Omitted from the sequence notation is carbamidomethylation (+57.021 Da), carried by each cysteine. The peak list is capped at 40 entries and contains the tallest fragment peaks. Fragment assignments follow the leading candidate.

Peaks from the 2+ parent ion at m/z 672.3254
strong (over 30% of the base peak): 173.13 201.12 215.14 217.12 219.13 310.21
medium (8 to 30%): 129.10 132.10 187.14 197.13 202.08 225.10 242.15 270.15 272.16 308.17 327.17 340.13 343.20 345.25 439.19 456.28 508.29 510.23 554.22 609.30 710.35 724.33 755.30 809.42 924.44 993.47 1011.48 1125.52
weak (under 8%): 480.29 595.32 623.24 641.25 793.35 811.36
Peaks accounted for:
mz,ion
132.10,y(1)
173.13,a(2)
201.12,b(2)
202.08,internal SN
219.13,y(2)
225.10,internal HS
272.16,b(3)
308.17,internal AVH
340.13,internal HSD
439.19,internal VHSD
480.29,a(5)
508.29,b(5)
595.32,b(6)
710.35,b(7)
809.42,b(8)
924.44,b(9)
993.47,b(10)-H2O
1011.48,b(10)
1125.52,b(11)
Likeliest peptide: TVAVHSDVDSNSL, probability 0.99
PTMs: none; Bonds covered: 10 of 12; Protein match: Propionyl-CoA carboxylase alpha chain, mitochondrial (pcca-1, Q19842); Position in protein: 75-87; Neutral mass: 1342.636 Da; Order not shown by the fragments: T1-V2, V4-H5

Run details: The sample originates from Caenorhabditis elegans. Meiotic nuclei isolated from young adults; anti-HA immunoprecipitation of SYP-4::HA, SDS-PAGE, in-gel trypsin or chymotrypsin digestion; nanoLC C18 (HSS T3) coupled to Orbitrap Fusion Lumos, positive mode, data-dependent MS/MS; Mascot search with phospho (STY). Recorded for this sample: strain: syp-4::ha(ie29); gfp::cosa-1(meIs8); genotype: HA-tagged SYP-4, GFP-tagged COSA-1; material: meiotic nuclei from germline; time: young adult (48 hours after L1); medium: peptone-enriched nematode growth medium with E. coli OP50; treatment: bait: anti-HA antibody (SYP-4::HA); extract: anti-HA immunoprecipitation, in-gel digestion. Protease used: chymotrypsin.